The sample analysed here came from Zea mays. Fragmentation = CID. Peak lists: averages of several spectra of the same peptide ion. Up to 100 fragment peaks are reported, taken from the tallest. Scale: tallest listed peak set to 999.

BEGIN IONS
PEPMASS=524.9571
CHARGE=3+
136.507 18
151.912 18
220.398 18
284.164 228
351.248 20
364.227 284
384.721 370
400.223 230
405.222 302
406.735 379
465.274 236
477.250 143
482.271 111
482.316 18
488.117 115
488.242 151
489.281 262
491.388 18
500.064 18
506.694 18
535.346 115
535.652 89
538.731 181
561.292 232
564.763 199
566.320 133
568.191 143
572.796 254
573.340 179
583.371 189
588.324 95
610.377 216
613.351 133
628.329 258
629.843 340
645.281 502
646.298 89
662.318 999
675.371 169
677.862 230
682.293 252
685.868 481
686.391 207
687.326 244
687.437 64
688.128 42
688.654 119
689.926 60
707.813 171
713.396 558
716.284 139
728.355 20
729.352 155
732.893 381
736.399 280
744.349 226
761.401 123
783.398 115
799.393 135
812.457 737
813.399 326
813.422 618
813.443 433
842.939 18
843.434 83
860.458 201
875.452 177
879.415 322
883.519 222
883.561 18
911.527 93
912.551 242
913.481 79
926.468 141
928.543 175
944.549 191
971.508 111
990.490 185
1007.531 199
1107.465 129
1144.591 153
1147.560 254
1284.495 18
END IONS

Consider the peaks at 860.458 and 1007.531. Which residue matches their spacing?
Peak-to-peak difference 147.073; matches phenylalanine (F), residue mass 147.068.

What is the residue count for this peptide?
Residue count: 13.

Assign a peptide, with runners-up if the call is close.
TTLLHFVVQEMVR, 0.99

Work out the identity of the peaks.
y3 405.222; y5 662.318; y6 761.401; y7 860.458; y8 1007.531; y9 1144.591; y9++ 572.796; y11++ 685.868; y12++ 736.399; b5 566.320; b6 713.396; b7 812.457; b7++ 406.735; b8 911.527; y5-NH3 645.281; y6-NH3 744.349; y7-NH3 843.434; y8-NH3 990.490; internal LLH 364.227; internal TLLH 465.274

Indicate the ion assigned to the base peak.
That peak, m/z 662.318, is y5: the last 5 residues (QEMVR), charge 1+.